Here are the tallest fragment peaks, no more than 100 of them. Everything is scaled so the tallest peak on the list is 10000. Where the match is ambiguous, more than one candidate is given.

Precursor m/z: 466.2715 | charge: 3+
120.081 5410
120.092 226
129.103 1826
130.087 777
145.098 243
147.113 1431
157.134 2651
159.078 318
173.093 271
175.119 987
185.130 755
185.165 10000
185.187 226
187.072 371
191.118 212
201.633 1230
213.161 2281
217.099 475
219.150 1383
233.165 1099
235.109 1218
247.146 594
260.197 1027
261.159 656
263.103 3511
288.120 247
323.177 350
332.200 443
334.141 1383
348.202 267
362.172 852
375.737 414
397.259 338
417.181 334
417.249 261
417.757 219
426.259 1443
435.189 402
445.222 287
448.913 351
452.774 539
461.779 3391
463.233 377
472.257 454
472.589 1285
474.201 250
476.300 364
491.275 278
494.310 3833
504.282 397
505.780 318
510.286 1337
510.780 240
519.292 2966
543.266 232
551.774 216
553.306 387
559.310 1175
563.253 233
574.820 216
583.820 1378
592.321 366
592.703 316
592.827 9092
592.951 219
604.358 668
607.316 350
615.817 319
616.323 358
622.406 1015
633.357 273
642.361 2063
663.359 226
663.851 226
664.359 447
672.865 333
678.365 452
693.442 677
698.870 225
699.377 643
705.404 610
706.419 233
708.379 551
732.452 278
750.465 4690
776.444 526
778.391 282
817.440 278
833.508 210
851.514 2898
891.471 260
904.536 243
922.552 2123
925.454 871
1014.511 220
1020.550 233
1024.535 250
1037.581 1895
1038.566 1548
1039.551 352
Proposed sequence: IVFDATGAKPHLK
ID confidence: very strong
Not ruled out: none
Calculated monoisotopic mass: 1395.7874 Da | Precursor mass error: +3.7 ppm | Bond coverage: 12 of 12 | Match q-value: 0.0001 | Order taken from the database: none
Fragment assignments:
120.081,Imm-F
129.103,y1-H2O
130.087,y1-NH3
145.098,int. AT-CO
147.113,y1
159.078,int. TG
173.093,int. AT
185.165,a2
187.072,int. DA
213.161,b2
219.150,int. VF-CO
235.109,int. FD-CO
247.146,int. VF
260.197,y2
263.103,int. FD
288.120,int. DAT
334.141,int. FDA
348.202,int. PHL
362.172,int. VFD
375.737,y7^2
397.259,y3
426.259,y8^2
435.189,int. FDAT
452.774,y9-H2O^2
461.779,y9^2
476.300,y4-H2O
494.310,y4
510.286,y10-H2O^2
510.780,y10-NH3^2
519.292,y10^2
583.820,y11-H2O^2
592.827,y11^2
622.406,y5
633.357,y12-H2O^2
642.361,y12^2
693.442,y6
750.465,y7
833.508,y8-H2O
851.514,y8
904.536,y9-H2O
922.552,y9
1020.550,y10-NH3
1037.581,y10

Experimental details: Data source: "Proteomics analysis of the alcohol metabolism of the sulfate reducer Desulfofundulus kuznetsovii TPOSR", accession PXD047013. The sample was obtained from Desulfofundulus sp. TPOSR. Sample conditions: strain: TPOSR (DSM 110707); genome: GCF_011393055.1; material: cells; treatment: lactate (20 mM) as electron donor; time: mid-exponential phase. Digested with trypsin. Spectra were recorded on Orbitrap Exploris 480 using HCD fragmentation.